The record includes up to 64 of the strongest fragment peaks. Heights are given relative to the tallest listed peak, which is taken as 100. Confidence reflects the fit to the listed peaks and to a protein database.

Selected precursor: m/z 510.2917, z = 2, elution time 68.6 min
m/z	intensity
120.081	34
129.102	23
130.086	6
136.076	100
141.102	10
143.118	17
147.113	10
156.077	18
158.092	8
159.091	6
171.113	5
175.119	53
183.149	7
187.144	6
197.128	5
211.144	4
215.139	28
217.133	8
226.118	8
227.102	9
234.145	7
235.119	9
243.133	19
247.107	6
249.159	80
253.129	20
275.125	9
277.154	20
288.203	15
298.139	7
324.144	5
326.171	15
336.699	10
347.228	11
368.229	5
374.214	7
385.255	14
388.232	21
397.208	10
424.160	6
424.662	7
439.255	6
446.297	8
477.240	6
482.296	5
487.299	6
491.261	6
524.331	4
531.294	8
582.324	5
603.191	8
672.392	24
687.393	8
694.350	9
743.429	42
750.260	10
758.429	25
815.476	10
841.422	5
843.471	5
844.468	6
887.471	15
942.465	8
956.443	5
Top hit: YIAPEVLSK 99%
Molecular formula: C48H78N10O14 | Mass error: -1.0 ppm | Intensity explained: 45% | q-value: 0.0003 | Source protein: Serine/threonine-protein kinase PLK1 (PLK1, P53350) | Organism: Homo sapiens | Precursor neutral mass: 1018.569 Da | Termini: one end was not made by the enzyme
Fragment annotation:
y1-H2O 129.10
y1-NH3 130.09
imm. Y 136.08
y1 147.11
y4-NH3²⁺ 215.14
y2 234.15
a2 249.16
b2 277.15
int(APE) 298.14
int(PEV) 326.17
y6²⁺ 336.70
y3 347.23
int(APEV) 397.21
int(PEVL) 439.26
y4 446.30
y6 672.39
y7 743.43

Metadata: The biological source of the sample is Homo sapiens. Experimental condition: strain: MOLM-14; material: cells; genotype: NRAS G12C; extract: multiplexed kinase inhibitor bead enrichment. Proteins were proteolysed with trypsin. Acquisition: HCD on Q Exactive HF.